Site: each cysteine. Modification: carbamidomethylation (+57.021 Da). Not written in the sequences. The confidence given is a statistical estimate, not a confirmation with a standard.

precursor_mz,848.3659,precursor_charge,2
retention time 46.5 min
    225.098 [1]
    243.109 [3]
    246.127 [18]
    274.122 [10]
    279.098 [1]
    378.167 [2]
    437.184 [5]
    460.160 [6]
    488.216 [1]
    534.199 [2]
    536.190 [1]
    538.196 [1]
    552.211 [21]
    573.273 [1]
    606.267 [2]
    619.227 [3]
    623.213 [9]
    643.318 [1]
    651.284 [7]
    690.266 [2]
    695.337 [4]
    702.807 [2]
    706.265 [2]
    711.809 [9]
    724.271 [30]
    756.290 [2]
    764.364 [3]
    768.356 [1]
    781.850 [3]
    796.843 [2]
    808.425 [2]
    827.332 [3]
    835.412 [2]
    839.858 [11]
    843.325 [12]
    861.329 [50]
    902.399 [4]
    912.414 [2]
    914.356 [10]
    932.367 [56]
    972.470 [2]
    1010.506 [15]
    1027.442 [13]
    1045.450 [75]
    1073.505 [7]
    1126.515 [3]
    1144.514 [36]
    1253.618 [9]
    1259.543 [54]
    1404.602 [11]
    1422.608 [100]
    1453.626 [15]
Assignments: 1422.608 [y12+]; 1045.450 [y9+]; 932.367 [y8+]; 1259.543 [y11+]; 861.329 [y7+]; 1144.514 [y10+]; 724.271 [y6+]; 552.211 [b4+]; 246.127 [a2+]; 1453.626 [b12+]; 1027.442 [y9-H2O+]; 843.325 [y7-H2O+]; 839.858 [precursor-NH3++]; 1404.602 [y12-H2O+]; 914.356 [y8-H2O+]; 274.122 [b2+]; 711.809 [y12++]; 1073.505 [b9+]; 651.284 [b5+]; 460.160 [y4+]; 437.184 [b3+]; 1126.515 [y10-H2O+]; 243.109 [y2+]; 764.364 [b6+]; 534.199 [b4-H2O+]; 706.265 [y6-H2O+]; 702.807 [y12-H2O++]; 378.167 [int YDV]; 768.356 [y13++]; 225.098 [y2-H2O+]; 279.098 [int YD]
Call: CLYDVLAHTYGCHS
Conf.: confident, 99%
Modified residues: only the fixed ones; Molecular formula: C73H106N20O23S2; Calculated monoisotopic mass: 1694.7181 Da; Measured neutral mass: 1694.717 Da

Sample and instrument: Protein digestion was performed with trypsin. The instrument in this experiment was Q Exactive.